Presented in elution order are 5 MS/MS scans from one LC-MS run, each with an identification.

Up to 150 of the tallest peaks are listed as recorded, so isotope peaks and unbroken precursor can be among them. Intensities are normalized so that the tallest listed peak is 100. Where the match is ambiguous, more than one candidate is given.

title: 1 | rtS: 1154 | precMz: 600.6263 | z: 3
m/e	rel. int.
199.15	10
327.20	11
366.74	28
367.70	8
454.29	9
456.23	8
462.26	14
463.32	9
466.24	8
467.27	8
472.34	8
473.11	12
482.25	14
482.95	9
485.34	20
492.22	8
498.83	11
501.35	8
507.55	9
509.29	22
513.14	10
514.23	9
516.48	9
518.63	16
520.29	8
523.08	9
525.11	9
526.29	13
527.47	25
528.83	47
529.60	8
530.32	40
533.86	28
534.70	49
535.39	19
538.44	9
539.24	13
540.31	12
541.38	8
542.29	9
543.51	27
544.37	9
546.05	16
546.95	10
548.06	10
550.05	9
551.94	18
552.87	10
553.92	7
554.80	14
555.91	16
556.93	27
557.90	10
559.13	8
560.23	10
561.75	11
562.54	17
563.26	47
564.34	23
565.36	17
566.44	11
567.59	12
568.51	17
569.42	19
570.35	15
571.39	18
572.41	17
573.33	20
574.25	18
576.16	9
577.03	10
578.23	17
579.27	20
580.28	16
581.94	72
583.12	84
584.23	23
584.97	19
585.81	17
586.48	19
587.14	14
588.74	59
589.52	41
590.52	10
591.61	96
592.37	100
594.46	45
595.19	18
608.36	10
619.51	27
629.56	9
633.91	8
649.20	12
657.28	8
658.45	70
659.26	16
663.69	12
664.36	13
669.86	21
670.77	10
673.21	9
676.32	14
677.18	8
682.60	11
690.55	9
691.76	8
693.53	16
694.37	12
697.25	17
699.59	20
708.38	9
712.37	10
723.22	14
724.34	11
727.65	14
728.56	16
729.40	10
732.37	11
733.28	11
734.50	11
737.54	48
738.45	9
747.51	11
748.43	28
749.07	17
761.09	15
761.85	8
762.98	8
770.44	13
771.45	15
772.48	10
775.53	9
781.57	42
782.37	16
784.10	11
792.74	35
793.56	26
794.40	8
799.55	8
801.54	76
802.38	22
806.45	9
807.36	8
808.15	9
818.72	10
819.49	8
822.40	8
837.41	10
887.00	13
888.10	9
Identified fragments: 658.45 = y13++, 737.54 = y15++, 528.83 = y10++, 563.26 = y5, 619.51 = b13++, 527.47 = b11++, 564.34 = y5 isotope, 485.34 = b5, 676.32 = y6, 462.26 = y4, 747.51 = y7, 327.20 = b3, 542.29 = b6, 677.18 = y6 isotope, 657.28 = b7
Call: VQVSAGDSHTAALTDDGR (90%)
Calculated mass: 1798.8446 Da | Matched intensity: 14%

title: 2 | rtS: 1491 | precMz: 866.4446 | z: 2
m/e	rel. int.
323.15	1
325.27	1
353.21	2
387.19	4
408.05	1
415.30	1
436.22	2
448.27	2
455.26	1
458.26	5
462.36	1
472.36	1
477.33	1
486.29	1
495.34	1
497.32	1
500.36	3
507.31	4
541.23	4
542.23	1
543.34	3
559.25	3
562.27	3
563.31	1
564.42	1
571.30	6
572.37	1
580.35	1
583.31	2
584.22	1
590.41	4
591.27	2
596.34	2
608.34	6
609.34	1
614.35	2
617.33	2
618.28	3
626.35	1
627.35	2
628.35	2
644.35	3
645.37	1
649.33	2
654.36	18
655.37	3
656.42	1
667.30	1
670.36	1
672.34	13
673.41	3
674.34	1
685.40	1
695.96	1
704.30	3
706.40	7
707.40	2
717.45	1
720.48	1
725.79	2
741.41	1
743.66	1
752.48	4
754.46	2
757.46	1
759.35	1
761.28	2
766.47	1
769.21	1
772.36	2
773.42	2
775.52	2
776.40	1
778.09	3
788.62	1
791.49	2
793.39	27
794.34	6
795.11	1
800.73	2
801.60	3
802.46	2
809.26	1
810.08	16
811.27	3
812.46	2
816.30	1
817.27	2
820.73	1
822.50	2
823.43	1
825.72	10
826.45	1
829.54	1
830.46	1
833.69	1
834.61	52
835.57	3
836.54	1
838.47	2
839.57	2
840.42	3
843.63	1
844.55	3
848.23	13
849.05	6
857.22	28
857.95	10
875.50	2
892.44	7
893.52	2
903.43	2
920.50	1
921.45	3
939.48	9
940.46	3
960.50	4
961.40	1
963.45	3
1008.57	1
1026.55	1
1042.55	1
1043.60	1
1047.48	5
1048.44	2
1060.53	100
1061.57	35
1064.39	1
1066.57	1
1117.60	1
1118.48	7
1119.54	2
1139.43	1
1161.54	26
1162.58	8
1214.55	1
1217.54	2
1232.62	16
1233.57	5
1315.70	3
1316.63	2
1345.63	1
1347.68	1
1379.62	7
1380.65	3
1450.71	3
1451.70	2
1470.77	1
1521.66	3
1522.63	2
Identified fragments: 1060.53 = y11, 1061.57 = y11 isotope, 857.22 = prec-H2O++, 793.39 = y8, 1161.54 = y12, 654.36 = b7-H2O, 1232.62 = y13, 810.08 = y17++, 672.34 = b7, 939.48 = b10, 1162.58 = y12 isotope, 706.40 = y7, 892.44 = y9, 1379.62 = y14, 794.34 = y8 isotope, 571.30 = b6, 1233.57 = y13 isotope, 673.41 = b7 isotope, 500.36 = b5, 655.37 = b7-H2O isotope, 1521.66 = y16, 921.45 = b10-H2O, 840.42 = b9, 543.34 = a6, 1450.71 = y15, 963.45 = y10, 940.46 = b10 isotope, 644.35 = a7, 1380.65 = y14 isotope, 562.27 = y5, 649.33 = y6, 822.50 = b9-H2O, 707.40 = y7 isotope, 1522.63 = y16 isotope, 1451.70 = y15 isotope, 893.52 = y9 isotope, 572.37 = b6 isotope, 563.31 = y5 isotope, 823.43 = b9-H2O isotope
Call: LPAAM(+15.99)ATPAVSGSNSVSR (90%)
Calculated mass: 1730.8621 Da | Matched intensity: 57%

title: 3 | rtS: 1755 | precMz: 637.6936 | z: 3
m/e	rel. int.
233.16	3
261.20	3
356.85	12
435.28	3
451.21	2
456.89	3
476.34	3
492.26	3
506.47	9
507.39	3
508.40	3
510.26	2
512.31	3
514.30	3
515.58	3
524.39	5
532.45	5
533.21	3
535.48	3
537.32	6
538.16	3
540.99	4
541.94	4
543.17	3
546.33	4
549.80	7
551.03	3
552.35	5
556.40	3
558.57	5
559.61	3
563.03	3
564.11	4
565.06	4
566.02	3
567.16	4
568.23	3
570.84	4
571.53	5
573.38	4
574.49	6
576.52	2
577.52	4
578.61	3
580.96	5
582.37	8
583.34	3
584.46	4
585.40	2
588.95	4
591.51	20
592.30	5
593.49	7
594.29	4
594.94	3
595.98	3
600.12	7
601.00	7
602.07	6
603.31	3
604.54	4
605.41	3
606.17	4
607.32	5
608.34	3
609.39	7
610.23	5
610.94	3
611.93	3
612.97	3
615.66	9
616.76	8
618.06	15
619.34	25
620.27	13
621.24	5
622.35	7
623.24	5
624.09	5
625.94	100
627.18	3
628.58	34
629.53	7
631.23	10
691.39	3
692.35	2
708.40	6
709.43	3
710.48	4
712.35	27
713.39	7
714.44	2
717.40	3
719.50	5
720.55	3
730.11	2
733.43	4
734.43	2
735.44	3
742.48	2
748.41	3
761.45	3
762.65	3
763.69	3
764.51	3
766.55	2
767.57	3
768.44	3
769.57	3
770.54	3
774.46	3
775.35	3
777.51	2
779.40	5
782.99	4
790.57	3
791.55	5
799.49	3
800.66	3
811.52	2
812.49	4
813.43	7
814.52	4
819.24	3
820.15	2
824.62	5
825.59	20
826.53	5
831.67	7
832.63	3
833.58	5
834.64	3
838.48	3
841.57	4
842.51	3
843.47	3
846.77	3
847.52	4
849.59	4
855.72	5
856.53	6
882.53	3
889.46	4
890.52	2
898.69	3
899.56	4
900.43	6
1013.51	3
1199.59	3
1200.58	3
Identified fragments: 712.35 = y8, 825.59 = b17-H2O++, 591.51 = b11-H2O++, 356.85 = y8++, 506.47 = b9++, 713.39 = y8 isotope, 813.43 = y9, 900.43 = y10, 814.52 = y9 isotope, 1199.59 = b11, 1200.58 = b11 isotope
Call: ISIQRVSQVSTPGAGVSPK (99%)
Calculated mass: 1910.0585 Da | Matched intensity: 14%

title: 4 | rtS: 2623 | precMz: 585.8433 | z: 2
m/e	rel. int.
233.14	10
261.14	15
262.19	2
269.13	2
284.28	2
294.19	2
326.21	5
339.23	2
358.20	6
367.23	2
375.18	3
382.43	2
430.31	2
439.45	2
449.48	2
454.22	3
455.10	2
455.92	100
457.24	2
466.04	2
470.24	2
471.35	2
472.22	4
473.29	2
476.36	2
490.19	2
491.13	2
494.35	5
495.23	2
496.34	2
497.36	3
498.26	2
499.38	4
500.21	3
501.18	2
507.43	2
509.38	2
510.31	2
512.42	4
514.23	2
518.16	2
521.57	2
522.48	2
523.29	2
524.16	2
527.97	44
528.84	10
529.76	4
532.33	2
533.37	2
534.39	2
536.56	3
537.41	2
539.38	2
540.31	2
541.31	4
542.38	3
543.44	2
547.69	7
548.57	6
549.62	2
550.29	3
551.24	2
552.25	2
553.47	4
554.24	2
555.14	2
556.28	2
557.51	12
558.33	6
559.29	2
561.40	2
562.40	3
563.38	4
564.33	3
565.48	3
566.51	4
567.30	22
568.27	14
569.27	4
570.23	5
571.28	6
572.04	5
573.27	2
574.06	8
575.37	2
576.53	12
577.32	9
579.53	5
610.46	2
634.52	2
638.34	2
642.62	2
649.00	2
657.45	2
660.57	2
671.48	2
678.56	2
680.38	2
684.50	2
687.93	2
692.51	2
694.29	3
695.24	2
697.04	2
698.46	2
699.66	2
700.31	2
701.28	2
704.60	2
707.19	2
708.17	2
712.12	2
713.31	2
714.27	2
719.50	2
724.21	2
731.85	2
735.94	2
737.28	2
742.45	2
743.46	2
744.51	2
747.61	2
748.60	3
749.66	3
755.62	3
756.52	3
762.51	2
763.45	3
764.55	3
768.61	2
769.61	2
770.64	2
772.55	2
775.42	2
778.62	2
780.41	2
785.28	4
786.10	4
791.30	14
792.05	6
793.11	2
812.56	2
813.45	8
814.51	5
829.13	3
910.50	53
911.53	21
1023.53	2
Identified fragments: 455.92 = y8++ or b8++, 910.50 = y8, 911.53 = y8 isotope, 261.14 = y2 or b2, 576.53 = prec-H2O++, 233.14 = a2, 1023.53 = b9, 457.24 = y4, 471.35 = b4, 700.31 = y6
Call: IFPIKDVPLE (99%)
Calculated mass: 1169.6696 Da | Matched intensity: 32%

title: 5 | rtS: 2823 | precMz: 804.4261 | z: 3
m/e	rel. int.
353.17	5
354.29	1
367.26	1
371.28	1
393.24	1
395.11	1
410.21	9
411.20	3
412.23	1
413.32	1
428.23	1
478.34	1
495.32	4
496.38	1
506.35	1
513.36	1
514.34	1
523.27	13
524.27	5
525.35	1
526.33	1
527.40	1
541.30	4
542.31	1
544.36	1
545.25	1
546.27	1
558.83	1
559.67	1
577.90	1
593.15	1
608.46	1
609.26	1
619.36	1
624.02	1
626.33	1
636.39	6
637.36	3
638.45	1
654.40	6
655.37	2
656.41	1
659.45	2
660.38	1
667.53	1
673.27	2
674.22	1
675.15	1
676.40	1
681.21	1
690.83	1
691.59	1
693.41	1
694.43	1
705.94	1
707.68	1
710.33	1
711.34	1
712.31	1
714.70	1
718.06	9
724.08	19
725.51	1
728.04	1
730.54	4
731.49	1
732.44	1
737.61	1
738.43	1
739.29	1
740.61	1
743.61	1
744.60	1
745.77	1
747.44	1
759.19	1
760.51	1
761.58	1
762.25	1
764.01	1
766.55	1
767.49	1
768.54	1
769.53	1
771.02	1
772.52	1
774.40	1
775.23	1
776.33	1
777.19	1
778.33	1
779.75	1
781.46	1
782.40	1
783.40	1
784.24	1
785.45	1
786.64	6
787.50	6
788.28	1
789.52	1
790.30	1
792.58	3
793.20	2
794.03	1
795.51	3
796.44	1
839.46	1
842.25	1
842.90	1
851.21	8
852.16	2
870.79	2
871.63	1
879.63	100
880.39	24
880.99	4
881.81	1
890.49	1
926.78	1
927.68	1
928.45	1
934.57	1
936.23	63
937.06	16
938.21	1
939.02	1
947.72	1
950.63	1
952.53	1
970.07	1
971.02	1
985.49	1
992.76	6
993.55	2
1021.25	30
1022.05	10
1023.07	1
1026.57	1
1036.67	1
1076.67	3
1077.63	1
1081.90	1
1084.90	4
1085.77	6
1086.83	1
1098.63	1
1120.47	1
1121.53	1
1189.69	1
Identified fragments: 879.63 = y15++, 936.23 = y16++, 1021.25 = y18++, 724.08 = y19+++, 523.27 = b5-H2O, 410.21 = b4-H2O, 718.06 = y19-H2O+++ or y19-NH3+++, 851.21 = y14++, 992.76 = y17++, 654.40 = b6, 636.39 = b6-H2O, 353.17 = b3-H2O, 541.30 = b5, 730.54 = y12++, 655.37 = b6 isotope, 542.31 = b5 isotope, 354.29 = b3-H2O isotope
Call: ELQGLIGQLDEVSLEKNPC(+57.02)IR (99%)
Calculated mass: 2410.2526 Da | Matched intensity: 60%

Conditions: Recorded for this sample: run type: standard; material: synthetic tryptic peptide pool. Instrument: Orbitrap Fusion ETD (fragmentation by CID). Fragment masses are of low resolution, good to about 0.5 m/z. Material: synthetic peptides.